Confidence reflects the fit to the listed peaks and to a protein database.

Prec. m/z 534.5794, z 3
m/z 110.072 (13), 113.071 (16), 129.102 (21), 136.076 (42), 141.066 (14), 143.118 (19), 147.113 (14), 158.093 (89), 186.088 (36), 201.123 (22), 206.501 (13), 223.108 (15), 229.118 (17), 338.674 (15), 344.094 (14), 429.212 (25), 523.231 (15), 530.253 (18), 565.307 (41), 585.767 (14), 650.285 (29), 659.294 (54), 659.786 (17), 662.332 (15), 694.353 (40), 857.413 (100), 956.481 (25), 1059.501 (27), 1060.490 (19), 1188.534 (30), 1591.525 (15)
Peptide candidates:
- NAVEECVYEFRDK - 0.99
PTMs: none; Mass error: -1.7 ppm; Matched intensity: 78%; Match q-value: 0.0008; Protein match: Heat shock protein 105 kDa (Hsph1, Q61699); Protein positions: 637-649; Order not fixed by the main ion series: N1-A2, F10-D12
Ions assigned: y1-H2O (129.102), imm. Y (136.076), y1 (147.113), a2 (158.093), b2 (186.088), internal VE-CO (201.123), internal VE (229.118), y5-H2O++ (338.674), y6++ (429.212), y8++ (530.253), y4 (565.307), y9-H2O++ (585.767), y10-H2O++ (650.285), y10++ (659.294), y5 (694.353), y6 (857.413), y7 (956.481), y8 (1059.501), y9 (1188.534)

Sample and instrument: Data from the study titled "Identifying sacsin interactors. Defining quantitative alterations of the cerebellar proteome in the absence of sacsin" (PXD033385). Species listed for the study: Homo sapiens and Mus musculus. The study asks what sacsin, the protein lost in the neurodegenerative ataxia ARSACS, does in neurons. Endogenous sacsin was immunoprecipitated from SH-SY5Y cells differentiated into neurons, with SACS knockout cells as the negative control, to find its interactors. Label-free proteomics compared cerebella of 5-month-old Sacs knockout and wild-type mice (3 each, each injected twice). Sample details: strain: C57BL/6; material: cerebellum; genotype: wild type; extract: whole tissue lysate (8 M urea); method: Orbitrap Exploris 480. Protein digestion was performed with trypsin. Fragmented by HCD.